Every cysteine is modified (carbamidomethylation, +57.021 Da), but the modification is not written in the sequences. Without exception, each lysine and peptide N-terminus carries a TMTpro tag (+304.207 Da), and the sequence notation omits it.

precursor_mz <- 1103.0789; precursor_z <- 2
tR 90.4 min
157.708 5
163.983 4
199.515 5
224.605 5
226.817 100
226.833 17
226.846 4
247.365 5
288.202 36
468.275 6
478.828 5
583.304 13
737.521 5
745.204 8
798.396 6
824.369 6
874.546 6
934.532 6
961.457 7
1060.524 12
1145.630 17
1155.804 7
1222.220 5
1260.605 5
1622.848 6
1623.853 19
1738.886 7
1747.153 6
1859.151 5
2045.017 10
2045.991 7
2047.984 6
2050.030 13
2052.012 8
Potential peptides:
#1 YDGTGYVPNFLSLADIR | 90%
PTMs: only the fixed ones
Elemental formula: C95[13C]7H154N22[15N]2O30
Calculated mass: 2204.1438 Da
Bond coverage: 7 of 16
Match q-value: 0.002
Observed mass: 2204.143 Da
Residues the ladder does not order: G3-G5, P8-N9, F10-D15, I16-R17
Ions assigned:
y2 288.202
y8 934.532
y10 1145.630
y15 1622.848
b1 468.275
b2 583.304
b5 798.396
b6 961.457
b7 1060.524

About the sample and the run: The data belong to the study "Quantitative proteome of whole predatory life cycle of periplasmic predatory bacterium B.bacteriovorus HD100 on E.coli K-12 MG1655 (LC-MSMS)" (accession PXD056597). The sample was prepared from Bdellovibrio bacteriovorus HD100. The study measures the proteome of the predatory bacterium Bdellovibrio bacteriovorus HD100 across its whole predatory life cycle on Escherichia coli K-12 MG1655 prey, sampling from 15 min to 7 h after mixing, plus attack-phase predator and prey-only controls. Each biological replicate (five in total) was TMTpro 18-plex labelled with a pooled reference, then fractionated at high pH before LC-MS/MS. Experimental condition: strain: HD100 and K-12 MG1655; material: cell pellet; genotype: wild type; medium: Ca/HEPES buffer. The proteins underwent trypsin digestion. The mass spectrometer used for acquisition was Orbitrap Fusion Lumos.